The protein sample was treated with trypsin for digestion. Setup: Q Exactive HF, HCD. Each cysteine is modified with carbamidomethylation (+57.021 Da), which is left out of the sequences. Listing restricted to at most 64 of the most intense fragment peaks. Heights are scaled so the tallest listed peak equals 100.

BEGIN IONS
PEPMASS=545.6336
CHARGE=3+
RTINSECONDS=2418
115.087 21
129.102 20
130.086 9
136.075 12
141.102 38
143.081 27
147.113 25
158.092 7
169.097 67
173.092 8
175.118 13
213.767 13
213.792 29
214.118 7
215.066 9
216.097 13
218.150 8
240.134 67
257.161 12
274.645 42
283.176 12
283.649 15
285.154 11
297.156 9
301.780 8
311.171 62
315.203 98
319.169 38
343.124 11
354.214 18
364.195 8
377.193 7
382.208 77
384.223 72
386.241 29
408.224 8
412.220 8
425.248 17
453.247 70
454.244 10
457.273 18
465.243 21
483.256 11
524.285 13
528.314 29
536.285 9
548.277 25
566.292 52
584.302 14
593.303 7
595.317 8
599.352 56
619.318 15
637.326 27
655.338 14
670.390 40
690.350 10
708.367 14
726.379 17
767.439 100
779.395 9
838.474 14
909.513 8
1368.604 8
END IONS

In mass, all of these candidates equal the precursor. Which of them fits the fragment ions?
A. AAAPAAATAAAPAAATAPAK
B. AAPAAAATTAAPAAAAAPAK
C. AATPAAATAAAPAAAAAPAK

B, namely AAPAAAATTAAPAAAAAPAK.

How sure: 99%
Ion assignments: y1 at 147.11 | y2 at 218.15 | y3 at 315.20 | y4 at 386.24 | y5 at 457.27 | y6 at 528.31 | y7 at 599.35 | y8 at 670.39 | y9 at 767.44 | y9²⁺ at 384.22 | y10 at 838.47 | y11 at 909.51 | b2 at 143.08 | b3 at 240.13 | b4 at 311.17 | b5 at 382.21 | b6 at 453.25 | b7 at 524.29 | b9 at 726.38 | y1-H2O at 129.10 | y1-NH3 at 130.09 | b5-H2O at 364.20 | b9-H2O at 708.37 | a2 at 115.09 | a4 at 283.18 | a5 at 354.21 | a6 at 425.25 | internal-AP-CO at 141.10 | internal-AP at 169.10 | internal-AT at 173.09 | internal-AAA at 214.12 | internal-AAAA at 285.15 | internal-PAAAAT at 483.26